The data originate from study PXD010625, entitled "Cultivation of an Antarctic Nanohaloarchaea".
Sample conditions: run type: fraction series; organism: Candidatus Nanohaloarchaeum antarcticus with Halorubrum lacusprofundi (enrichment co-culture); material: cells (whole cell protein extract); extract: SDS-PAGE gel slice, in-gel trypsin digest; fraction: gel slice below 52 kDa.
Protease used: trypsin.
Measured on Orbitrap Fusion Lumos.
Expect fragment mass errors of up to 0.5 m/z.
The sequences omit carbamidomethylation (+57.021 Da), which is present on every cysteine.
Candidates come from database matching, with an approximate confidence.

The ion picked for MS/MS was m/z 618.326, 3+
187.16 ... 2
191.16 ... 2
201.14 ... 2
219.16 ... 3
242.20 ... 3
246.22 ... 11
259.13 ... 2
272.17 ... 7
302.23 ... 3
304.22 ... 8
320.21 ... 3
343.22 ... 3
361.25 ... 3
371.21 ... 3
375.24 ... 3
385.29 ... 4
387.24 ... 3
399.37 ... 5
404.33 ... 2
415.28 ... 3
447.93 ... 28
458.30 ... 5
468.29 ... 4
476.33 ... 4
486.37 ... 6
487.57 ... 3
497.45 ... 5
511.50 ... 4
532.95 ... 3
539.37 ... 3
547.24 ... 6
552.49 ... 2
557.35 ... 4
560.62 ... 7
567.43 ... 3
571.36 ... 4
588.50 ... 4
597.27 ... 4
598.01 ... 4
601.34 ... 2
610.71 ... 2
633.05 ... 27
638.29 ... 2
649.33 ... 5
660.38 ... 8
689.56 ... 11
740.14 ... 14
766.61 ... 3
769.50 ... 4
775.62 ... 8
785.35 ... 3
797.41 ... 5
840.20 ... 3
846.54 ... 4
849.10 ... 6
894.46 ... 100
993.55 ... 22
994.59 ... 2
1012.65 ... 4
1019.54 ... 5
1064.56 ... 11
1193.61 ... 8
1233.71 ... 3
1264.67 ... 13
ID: GVFATIAEAVPHLADDAR
Estimated probability: 99%
Also possible: -
Intensity explained: 69%; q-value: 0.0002; Precursor neutral mass: 1851.956 Da; Order not shown by the fragments: G1-V2, T5-I6, A7-E8, H12-L13, A14-D15, A17-R18
Marked peaks: 246.22 y2, 304.22 b3, 343.22 y3-H2O, 361.25 y3, 375.24 b4, 447.93 y8++, 497.45 y9++, 532.95 y10++, 547.24 y5, 571.36 b6-H2O, 633.05 y12++, 660.38 y6 or b7, 689.56 y13++ or b14++, 740.14 y14++, 775.62 y15++, 797.41 y7, 849.10 y16++, 894.46 y8, 993.55 y9, 994.59 y9 isotope, 1064.56 y10, 1193.61 y11 or b12, 1264.67 y12